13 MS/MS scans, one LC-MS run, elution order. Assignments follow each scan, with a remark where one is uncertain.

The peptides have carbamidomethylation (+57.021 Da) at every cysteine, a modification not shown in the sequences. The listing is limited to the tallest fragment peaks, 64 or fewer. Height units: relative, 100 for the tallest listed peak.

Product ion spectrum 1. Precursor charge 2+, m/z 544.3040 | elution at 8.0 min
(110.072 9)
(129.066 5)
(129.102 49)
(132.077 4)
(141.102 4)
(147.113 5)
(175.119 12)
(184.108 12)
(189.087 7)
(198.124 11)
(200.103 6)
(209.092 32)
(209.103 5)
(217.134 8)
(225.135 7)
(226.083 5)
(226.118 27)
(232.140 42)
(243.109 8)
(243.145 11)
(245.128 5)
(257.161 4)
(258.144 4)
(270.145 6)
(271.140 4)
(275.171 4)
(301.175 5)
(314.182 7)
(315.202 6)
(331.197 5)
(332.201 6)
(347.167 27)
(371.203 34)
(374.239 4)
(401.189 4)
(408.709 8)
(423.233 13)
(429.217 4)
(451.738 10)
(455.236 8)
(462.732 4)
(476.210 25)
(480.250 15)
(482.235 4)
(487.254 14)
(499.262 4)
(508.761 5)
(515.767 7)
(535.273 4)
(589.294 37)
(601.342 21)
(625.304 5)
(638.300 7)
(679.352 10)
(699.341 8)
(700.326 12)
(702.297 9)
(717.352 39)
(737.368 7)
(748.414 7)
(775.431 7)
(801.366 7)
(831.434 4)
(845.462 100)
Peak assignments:
m/z 175.119: y1 +R
m/z 601.342: y4 +PK[GG]S
m/z 301.175: y4++
m/z 748.414: y5 +F
m/z 845.462: y6 +P
m/z 423.233: y6++
m/z 243.145: b2 +NK
m/z 225.135: b2-H2O
m/z 226.118: b2-NH3
Proposed peptide: NKPFPK[GG]SR
P(correct): 0.95
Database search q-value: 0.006; Species: Phaffia rhodozyma; Residues the ladder does not order: N1-K2, P5-S7

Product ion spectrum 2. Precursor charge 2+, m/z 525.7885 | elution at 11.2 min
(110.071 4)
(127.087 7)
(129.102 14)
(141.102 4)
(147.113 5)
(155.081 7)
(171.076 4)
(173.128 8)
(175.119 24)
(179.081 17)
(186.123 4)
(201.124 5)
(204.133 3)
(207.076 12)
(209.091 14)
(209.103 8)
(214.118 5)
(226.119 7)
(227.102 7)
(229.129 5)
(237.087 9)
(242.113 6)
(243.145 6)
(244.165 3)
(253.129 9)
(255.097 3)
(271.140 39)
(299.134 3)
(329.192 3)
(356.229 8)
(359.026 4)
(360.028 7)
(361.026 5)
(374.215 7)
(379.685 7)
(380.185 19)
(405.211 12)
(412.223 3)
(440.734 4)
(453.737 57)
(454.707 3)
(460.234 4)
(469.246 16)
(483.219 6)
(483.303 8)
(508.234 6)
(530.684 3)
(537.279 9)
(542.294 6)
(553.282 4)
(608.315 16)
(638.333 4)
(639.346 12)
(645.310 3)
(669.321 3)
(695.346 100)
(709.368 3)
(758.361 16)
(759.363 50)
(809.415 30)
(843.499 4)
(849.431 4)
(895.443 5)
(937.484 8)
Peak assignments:
m/z 175.119: y1 +R
m/z 374.215: y3 +AQ
m/z 537.279: y4 +Y
m/z 608.315: y5 +A
m/z 695.346: y6 +S
m/z 937.484: y7 +K[GG]
m/z 469.246: y7++
m/z 356.229: b2 +LK[GG]
Proposed peptide: LK[GG]SAYAQR
P(correct): 0.99
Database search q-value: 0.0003; Species: Phaffia rhodozyma; Residues the ladder does not order: A6-Q7

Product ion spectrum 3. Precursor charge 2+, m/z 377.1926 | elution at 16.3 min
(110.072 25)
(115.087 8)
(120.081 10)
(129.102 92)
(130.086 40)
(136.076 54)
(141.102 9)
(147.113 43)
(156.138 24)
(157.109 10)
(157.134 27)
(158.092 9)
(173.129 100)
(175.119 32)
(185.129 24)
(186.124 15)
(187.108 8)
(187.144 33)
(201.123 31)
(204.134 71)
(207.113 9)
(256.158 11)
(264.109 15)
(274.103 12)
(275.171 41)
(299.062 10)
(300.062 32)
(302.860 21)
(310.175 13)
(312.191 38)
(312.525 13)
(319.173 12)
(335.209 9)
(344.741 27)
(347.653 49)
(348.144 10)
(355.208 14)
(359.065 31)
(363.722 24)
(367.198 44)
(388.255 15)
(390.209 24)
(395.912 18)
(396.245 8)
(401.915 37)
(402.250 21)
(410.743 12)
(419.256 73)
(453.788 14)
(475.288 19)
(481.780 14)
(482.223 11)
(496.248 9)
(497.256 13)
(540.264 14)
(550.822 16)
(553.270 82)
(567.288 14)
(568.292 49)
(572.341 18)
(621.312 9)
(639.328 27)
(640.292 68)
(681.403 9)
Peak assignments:
m/z 147.113: y1 +K
m/z 204.134: y2 +G
m/z 367.198: y3 +Y
m/z 482.223: y4 +D
m/z 640.292: y6 +SA
m/z 201.123: b2 +LS
m/z 129.102: y1-H2O
m/z 130.086: y1-NH3
m/z 186.124: y2-H2O
m/z 187.108: y2-NH3
m/z 173.129: a2
m/z 274.103: internal-SAD
m/z 136.076: imm(Y)
Proposed peptide: LSADYGK
P(correct): 0.99
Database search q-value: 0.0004; Species: Phaffia rhodozyma; Residues the ladder does not order: none
Likely interfering peptide: RPTRPTKPPSLAGK [z=4] - y3 275.171, b3 355.208, y4 388.255, y5 475.288, y6 572.341

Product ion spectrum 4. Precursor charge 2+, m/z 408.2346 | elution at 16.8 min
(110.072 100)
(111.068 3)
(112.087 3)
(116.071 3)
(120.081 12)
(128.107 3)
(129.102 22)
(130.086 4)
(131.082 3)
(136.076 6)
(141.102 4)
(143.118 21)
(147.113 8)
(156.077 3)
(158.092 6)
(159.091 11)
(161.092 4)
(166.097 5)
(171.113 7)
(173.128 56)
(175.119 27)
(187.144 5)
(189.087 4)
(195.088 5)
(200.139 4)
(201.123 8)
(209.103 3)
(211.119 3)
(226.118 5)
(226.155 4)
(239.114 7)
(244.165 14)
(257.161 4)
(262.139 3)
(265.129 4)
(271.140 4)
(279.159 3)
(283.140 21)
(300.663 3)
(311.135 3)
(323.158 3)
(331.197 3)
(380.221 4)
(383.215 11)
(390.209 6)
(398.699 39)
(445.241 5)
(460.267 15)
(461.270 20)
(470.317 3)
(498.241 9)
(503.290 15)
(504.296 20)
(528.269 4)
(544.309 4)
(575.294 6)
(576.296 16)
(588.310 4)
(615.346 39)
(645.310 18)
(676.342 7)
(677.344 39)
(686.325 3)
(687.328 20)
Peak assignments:
m/z 147.113: y1 +K
m/z 244.165: y2 +P
m/z 331.197: y3 +S
m/z 445.241: y4 +N
m/z 544.309: y5 +V
m/z 615.346: y6 +A
m/z 201.123: b2 +SI
m/z 129.102: y1-H2O
m/z 130.086: y1-NH3
m/z 226.155: y2-H2O
m/z 173.128: a2
Proposed peptide: SIAVNSPK
P(correct): 0.99
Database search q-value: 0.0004; Species: Phaffia rhodozyma; Residues the ladder does not order: S1-I2

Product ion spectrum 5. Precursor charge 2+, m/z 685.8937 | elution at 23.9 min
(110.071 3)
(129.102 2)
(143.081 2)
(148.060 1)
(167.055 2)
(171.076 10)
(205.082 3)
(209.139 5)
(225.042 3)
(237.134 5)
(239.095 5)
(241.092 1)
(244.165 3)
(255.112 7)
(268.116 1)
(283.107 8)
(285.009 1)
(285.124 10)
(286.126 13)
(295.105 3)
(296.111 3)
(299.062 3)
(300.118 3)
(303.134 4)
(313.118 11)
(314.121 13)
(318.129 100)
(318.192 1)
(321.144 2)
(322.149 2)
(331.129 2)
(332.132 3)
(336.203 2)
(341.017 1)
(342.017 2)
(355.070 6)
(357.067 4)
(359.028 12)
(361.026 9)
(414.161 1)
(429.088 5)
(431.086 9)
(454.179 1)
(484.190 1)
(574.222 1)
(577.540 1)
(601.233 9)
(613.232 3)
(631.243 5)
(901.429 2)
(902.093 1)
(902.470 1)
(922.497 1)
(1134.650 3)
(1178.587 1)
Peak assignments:
m/z 244.165: y2 +PK
m/z 922.497: y8
m/z 1134.650: y10 +VL
m/z 237.134: b2 +HV
m/z 336.203: b3 +V
m/z 129.102: y1-H2O
m/z 318.192: b3-H2O
m/z 209.139: a2
m/z 110.071: imm(H)
Proposed peptide: HVVLGTQTYKPK
P(correct): 0.90
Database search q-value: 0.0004; Species: Phaffia rhodozyma; Residues the ladder does not order: H1-V2, G5-K10, P11-K12

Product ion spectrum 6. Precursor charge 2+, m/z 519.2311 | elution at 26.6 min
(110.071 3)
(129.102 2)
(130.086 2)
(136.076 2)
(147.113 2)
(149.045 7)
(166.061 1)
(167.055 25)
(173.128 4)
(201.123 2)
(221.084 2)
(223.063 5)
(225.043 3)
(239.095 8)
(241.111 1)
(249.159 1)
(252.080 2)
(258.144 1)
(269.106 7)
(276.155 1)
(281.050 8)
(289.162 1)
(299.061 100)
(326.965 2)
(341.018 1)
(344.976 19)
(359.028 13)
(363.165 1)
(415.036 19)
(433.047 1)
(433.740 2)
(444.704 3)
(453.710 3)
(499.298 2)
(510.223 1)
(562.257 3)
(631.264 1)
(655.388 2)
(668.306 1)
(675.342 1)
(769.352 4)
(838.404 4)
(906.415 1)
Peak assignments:
m/z 147.113: y1 +K
m/z 276.155: y2 +E
m/z 668.306: y5 +NFM
m/z 769.352: y6 +T
m/z 906.415: y7 +H
m/z 453.710: y7++
m/z 269.106: b2 +MH
m/z 631.264: b5 +TNF
m/z 129.102: y1-H2O
m/z 130.086: y1-NH3
m/z 258.144: y2-H2O
m/z 444.704: y7-H2O++
m/z 241.111: a2
m/z 510.223: p-H2O++
m/z 110.071: imm(H)
Proposed peptide: MHTNFMEK
P(correct): 0.90
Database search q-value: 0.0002; Species: Phaffia rhodozyma; Residues the ladder does not order: N4-F5
Likely interfering peptide: TVYIASDGGR [z=2] - b2 201.123, y3 289.162, y6 562.257, y7 675.342, y8 838.404

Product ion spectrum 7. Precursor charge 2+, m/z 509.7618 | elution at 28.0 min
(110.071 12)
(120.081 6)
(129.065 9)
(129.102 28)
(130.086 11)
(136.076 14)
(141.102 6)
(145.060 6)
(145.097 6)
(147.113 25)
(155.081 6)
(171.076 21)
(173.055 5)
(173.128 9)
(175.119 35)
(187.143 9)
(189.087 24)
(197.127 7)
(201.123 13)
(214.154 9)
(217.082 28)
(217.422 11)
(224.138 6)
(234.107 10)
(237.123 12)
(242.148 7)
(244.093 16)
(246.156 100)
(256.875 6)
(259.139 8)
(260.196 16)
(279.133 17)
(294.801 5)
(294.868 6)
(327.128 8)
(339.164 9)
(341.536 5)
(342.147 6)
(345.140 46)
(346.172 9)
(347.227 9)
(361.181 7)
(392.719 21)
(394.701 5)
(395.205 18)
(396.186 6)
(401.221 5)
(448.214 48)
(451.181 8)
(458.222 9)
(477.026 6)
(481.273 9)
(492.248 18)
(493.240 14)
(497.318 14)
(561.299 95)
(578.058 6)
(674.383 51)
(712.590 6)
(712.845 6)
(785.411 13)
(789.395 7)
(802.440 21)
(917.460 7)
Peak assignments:
m/z 175.119: y1 +R
m/z 246.156: y2 +A
m/z 361.181: y3 +D
m/z 448.214: y4 +S
m/z 561.299: y5 +I
m/z 674.383: y6 +I
m/z 802.440: y7 +Q
m/z 917.460: y8 +D
m/z 217.082: b2 +TD
m/z 345.140: b3 +Q
m/z 458.222: b4 +I
m/z 785.411: y7-NH3
m/z 392.719: y7-H2O++
m/z 327.128: b3-H2O
m/z 189.087: a2
m/z 173.128: internal-IS-CO
m/z 201.123: internal-IS
m/z 214.154: internal-QI-CO
m/z 242.148: internal-QI
m/z 244.093: internal-DQ
Proposed peptide: TDQIISDAR
P(correct): 0.99
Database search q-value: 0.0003; Species: Phaffia rhodozyma; Residues the ladder does not order: none

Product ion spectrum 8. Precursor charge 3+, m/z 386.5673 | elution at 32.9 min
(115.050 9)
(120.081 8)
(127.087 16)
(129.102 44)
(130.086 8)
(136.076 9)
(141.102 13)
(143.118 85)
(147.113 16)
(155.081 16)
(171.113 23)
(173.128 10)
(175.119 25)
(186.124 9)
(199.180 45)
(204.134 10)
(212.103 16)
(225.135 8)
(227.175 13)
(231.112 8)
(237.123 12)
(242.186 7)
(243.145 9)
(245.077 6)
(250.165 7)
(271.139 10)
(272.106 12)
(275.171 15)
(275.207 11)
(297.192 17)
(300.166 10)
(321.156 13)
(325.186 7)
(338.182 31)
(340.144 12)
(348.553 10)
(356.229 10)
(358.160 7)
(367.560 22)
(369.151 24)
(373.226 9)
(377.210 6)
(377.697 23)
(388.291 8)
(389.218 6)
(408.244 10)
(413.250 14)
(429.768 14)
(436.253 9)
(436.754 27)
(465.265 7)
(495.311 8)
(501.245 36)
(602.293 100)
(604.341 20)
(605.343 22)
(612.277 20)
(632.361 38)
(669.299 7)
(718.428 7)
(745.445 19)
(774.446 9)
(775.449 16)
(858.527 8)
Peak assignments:
m/z 147.113: y1 +K
m/z 275.207: y2 +K
m/z 388.291: y3 +L
m/z 632.361: y5 +DE
m/z 745.445: y6 +L
m/z 373.226: y6++
m/z 858.527: y7 +I
m/z 429.768: y7++
m/z 367.560: y8+++ +K[GG]
m/z 300.166: b2 +GK[GG]
m/z 413.250: b3 +I
m/z 129.102: y1-H2O
m/z 130.086: y1-NH3
m/z 250.165: y4-H2O++
Proposed peptide: GK[GG]ILDELKK
P(correct): 0.90
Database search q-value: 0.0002; Species: Phaffia rhodozyma; Residues the ladder does not order: D5-E6

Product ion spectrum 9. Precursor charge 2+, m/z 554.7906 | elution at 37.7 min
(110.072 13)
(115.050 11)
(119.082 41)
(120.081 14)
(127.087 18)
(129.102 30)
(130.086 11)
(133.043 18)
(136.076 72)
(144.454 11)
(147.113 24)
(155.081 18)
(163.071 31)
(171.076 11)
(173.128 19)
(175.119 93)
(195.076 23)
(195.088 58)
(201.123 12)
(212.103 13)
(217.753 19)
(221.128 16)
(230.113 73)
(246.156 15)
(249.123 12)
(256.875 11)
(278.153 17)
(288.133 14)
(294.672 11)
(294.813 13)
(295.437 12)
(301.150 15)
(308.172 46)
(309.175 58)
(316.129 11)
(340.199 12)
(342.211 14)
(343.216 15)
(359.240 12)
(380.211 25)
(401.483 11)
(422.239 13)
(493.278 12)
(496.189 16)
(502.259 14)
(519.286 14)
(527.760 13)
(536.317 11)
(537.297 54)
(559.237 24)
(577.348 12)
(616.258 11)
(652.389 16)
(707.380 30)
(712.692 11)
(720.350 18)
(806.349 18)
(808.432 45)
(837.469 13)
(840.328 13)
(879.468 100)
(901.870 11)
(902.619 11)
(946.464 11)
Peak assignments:
m/z 175.119: y1 +R
m/z 707.380: y6
m/z 808.432: y7 +T
m/z 879.468: y8 +A
m/z 230.113: b2 +TQ
m/z 301.150: b3 +A
m/z 212.103: b2-H2O
m/z 120.081: imm(F)
Proposed peptide: TQATGSIQFR
P(correct): 0.90
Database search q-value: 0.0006; Species: Phaffia rhodozyma; Residues the ladder does not order: T1-Q2, G5-F9

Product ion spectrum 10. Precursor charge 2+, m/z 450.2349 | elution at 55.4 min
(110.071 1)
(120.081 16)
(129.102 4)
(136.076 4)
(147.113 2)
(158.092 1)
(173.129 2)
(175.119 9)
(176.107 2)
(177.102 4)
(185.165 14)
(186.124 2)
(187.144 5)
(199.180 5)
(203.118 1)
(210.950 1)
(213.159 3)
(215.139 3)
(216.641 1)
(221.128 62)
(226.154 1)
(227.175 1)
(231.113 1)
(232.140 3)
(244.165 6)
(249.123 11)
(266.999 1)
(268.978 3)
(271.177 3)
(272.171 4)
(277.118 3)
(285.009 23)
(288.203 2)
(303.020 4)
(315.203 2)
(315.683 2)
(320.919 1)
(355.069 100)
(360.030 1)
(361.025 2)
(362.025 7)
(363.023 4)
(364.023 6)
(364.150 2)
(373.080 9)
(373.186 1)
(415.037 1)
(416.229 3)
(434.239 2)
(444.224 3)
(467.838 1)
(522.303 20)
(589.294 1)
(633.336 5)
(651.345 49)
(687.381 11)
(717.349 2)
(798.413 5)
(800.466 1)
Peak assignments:
m/z 175.119: y1 +R
m/z 288.203: y2 +I
m/z 522.303: y4 +AY
m/z 651.345: y5 +E
m/z 798.413: y6 +F
m/z 249.123: b2 +TF
m/z 158.092: y1-NH3
m/z 271.177: y2-NH3
m/z 434.239: y3-NH3
m/z 633.336: y5-H2O
m/z 231.113: b2-H2O
m/z 221.128: a2
m/z 277.118: internal-FE
m/z 364.150: internal-EAY
m/z 120.081: imm(F)
m/z 136.076: imm(Y)
Proposed peptide: TFEAYIR
P(correct): 0.99
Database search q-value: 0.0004; Species: Phaffia rhodozyma; Residues the ladder does not order: A4-Y5

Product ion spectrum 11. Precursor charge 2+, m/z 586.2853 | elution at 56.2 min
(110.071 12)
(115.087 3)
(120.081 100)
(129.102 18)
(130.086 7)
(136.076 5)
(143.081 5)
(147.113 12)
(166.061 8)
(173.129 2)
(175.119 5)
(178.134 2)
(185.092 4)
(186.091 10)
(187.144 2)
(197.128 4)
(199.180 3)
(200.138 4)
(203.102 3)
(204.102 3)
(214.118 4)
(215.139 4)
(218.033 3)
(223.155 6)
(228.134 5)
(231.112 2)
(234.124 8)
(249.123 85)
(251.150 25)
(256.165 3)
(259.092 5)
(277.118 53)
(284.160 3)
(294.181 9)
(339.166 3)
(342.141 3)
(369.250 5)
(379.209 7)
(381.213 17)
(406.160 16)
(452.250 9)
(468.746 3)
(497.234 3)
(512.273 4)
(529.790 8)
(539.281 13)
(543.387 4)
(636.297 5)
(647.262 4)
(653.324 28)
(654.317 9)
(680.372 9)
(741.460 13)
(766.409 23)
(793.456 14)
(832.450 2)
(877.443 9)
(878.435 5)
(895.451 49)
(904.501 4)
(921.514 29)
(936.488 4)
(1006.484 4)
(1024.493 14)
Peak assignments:
m/z 147.113: y1 +K
m/z 294.181: y2 +F
m/z 381.213: y3 +S
m/z 452.250: y4 +A
m/z 539.281: y5 +S
m/z 653.324: y6 +N
m/z 766.409: y7 +I
m/z 895.451: y8 +E
m/z 1024.493: y9 +E
m/z 277.118: b2 +FE
m/z 406.160: b3 +E
m/z 129.102: y1-H2O
m/z 130.086: y1-NH3
m/z 636.297: y6-NH3
m/z 877.443: y8-H2O
m/z 1006.484: y9-H2O
m/z 249.123: a2
m/z 200.138: internal-IN-CO
m/z 228.134: internal-IN
m/z 259.092: internal-EE
m/z 120.081: imm(F)
Proposed peptide: FEEINSASFK
P(correct): 0.99
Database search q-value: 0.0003; Species: Phaffia rhodozyma; Residues the ladder does not order: none

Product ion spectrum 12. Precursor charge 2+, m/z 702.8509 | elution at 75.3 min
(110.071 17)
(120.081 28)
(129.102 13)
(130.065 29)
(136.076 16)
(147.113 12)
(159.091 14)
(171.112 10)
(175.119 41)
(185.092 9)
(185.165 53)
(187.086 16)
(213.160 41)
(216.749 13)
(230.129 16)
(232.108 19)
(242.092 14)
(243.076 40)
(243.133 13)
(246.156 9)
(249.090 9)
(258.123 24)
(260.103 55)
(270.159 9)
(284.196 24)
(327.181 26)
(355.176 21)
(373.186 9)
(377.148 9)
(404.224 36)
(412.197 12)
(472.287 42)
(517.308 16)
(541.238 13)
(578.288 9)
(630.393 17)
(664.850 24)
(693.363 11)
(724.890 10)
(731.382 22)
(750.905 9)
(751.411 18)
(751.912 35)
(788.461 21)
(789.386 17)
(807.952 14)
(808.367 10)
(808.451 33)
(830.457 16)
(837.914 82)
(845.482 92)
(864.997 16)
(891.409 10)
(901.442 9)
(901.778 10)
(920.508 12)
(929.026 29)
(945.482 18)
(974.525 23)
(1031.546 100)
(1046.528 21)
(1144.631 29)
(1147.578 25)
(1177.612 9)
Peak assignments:
m/z 175.119: y1 +R
m/z 472.287: y4 +PIS
m/z 731.382: y6 +CV
m/z 830.457: y7 +V
m/z 945.482: y8 +D
m/z 1046.528: y9 +T
m/z 1147.578: y10 +T
m/z 258.123: b2 +AW
m/z 230.129: a2
m/z 159.091: imm(W)
Proposed peptide: AWTTDVCVPISR
P(correct): 0.99
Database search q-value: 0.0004; Species: Phaffia rhodozyma; Residues the ladder does not order: A1-W2, C7-V8, P9-S11

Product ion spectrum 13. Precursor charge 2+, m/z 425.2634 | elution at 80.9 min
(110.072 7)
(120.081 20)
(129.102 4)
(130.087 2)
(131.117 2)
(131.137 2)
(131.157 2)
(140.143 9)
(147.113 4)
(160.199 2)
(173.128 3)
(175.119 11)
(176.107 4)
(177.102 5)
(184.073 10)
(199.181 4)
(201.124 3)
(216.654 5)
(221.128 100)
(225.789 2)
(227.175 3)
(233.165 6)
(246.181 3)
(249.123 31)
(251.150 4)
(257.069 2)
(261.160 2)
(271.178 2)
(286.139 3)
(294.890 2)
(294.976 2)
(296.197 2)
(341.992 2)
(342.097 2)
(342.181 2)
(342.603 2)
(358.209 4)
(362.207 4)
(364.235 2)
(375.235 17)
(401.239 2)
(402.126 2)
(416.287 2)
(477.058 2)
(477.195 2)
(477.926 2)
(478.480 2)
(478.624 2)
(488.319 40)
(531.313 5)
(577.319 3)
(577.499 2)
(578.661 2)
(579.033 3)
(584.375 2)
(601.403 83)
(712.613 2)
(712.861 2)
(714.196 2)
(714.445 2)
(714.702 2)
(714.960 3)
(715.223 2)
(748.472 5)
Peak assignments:
m/z 175.119: y1 +R
m/z 375.235: y3 +SI
m/z 488.319: y4 +L
m/z 601.403: y5 +L
m/z 748.472: y6 +F
m/z 249.123: b2 +TF
m/z 362.207: b3 +L
m/z 271.178: y2-NH3
m/z 358.209: y3-NH3
m/z 584.375: y5-NH3
m/z 221.128: a2
m/z 173.128: internal-LS-CO
m/z 199.181: internal-LL-CO
m/z 201.124: internal-LS
m/z 227.175: internal-LL
m/z 233.165: internal-FL-CO
m/z 261.160: internal-FL
m/z 120.081: imm(F)
Proposed peptide: TFLLSIR
P(correct): 0.80
Runners-up: TFLISIR, probability 0.15
I/L variants: identical fragment masses.

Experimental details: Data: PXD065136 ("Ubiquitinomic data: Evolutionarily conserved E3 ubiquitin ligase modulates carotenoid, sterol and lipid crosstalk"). Species of origin: Phaffia rhodozyma. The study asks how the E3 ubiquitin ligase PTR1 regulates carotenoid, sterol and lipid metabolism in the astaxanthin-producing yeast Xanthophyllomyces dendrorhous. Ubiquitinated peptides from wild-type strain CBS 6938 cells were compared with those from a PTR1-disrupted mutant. Sample conditions: strain: CBS 6938; material: cells; time: 12 h culture; extract: K-ε-GG ubiquitin remnant peptide enrichment. Digestion: trypsin. How were the spectra acquired? On Q Exactive HF-X, using HCD.